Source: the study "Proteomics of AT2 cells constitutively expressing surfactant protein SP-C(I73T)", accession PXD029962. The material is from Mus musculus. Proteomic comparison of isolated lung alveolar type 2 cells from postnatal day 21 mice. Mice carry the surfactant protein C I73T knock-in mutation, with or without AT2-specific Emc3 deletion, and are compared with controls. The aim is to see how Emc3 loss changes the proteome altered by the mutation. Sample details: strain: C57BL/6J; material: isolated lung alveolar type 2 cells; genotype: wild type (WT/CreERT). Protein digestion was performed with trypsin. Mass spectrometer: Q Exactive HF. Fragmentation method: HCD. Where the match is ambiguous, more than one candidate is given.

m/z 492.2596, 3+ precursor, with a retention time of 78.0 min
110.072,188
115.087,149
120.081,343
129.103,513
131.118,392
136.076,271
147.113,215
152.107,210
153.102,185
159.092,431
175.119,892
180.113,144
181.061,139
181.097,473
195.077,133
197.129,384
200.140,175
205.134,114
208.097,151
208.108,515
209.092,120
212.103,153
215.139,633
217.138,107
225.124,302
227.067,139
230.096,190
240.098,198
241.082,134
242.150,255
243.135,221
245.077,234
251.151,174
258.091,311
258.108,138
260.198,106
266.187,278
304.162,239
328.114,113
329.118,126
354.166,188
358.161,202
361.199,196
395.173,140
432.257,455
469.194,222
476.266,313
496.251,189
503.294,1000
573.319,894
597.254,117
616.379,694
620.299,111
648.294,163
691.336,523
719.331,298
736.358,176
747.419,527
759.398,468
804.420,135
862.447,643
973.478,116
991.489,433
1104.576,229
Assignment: IQELEDMLAKER
Probability correct: 99%
Close rivals: nothing close
Molecular formula: C62H107N17O22S
Calculated monoisotopic mass: 1473.7497 Da
Precursor mass error: +4.9 ppm
Matched intensity: 34%
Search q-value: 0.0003
Protein match: Lamin-B1 (Lmnb1, P14733)
Organism: Mus musculus
Precursor neutral mass: 1473.757 Da
Peaks accounted for:
- y1, 175.12
- b2-NH3, 225.12
- b2, 242.15
- y2, 304.16
- b3-NH3, 354.17
- int(LED), 358.16
- y3, 432.26
- y8^2, 496.25
- y4, 503.29
- y5, 616.38
- y6, 747.42
- y7, 862.45
- y8-H2O, 973.48
- y8, 991.49
- y9, 1104.58